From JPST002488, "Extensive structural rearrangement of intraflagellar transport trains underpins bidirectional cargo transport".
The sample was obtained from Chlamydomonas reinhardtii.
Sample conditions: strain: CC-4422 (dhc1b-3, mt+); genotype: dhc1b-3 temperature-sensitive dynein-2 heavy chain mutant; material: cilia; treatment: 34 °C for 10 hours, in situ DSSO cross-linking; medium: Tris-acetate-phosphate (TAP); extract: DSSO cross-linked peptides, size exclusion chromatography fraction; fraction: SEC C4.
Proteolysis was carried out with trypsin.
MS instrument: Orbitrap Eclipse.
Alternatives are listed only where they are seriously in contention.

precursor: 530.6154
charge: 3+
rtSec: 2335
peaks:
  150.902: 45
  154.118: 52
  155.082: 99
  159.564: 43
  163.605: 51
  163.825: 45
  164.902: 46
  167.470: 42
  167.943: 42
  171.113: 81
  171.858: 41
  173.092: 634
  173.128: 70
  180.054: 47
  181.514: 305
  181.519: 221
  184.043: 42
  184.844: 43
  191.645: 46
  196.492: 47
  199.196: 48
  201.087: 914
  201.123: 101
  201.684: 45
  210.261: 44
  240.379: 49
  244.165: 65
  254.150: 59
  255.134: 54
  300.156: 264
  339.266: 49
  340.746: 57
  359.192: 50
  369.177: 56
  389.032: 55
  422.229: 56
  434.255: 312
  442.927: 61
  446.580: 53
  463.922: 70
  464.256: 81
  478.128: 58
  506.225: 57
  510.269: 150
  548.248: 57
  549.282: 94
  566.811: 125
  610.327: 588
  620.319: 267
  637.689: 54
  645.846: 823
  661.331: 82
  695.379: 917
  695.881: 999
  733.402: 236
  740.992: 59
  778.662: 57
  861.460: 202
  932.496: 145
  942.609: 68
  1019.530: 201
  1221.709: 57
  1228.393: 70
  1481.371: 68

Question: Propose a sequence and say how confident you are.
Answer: AEVASLSAQLADMRK 99%

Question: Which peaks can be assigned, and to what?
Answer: internal VA 171.113, a2 173.092, internal SL-CO 173.128, b2 201.087, internal SL 201.123, b3 300.156, internal ASLS 359.192, y7-H2O(2+) 422.229, y3 434.255, y13(3+) 463.922, y13(3+)+i 464.256, y9(2+) 510.269, y4 549.282, y10(2+) 566.811, y11(2+) 610.327, y5 620.319, y12(2+) 645.846, y13(2+) 695.379, y13(2+)+i 695.881, y6 733.402, y7 861.460, y8 932.496, y9 1019.530